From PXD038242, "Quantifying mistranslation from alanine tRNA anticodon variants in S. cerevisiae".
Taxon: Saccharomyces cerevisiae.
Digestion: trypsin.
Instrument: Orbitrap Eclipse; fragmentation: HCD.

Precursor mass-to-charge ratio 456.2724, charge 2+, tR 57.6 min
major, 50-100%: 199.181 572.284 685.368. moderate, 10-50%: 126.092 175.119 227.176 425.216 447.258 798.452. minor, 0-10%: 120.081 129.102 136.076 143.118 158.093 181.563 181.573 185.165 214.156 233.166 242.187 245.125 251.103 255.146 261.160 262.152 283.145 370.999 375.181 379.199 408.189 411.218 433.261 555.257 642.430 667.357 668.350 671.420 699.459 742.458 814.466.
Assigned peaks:
mz,ion
175.12,y1
262.15,y2
425.22,y3
572.28,y4
685.37,y5
798.45,y6
227.18,b2
158.09,y1-NH3
245.13,y2-NH3
408.19,y3-NH3
555.26,y4-NH3
667.36,y5-H2O
199.18,a2
233.17,int(IF-CO)
251.10,int(YS)
261.16,int(IF)
120.08,Imm-F
136.08,Imm-Y
Peptide candidates:
- ILIFYSR, 99%
Modified residues: none; Formula: C45H70N10O10; Error: +2.9 ppm; Share of listed intensity explained: 77%; Cleavages seen: 6 of 6; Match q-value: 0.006; From protein: E3 ubiquitin-protein ligase TOM1 (TOM1, Q03280); Position in protein: 1459-1465; Species: Saccharomyces cerevisiae; Neutral mass: 910.530 Da; Order not fixed by the main ion series: none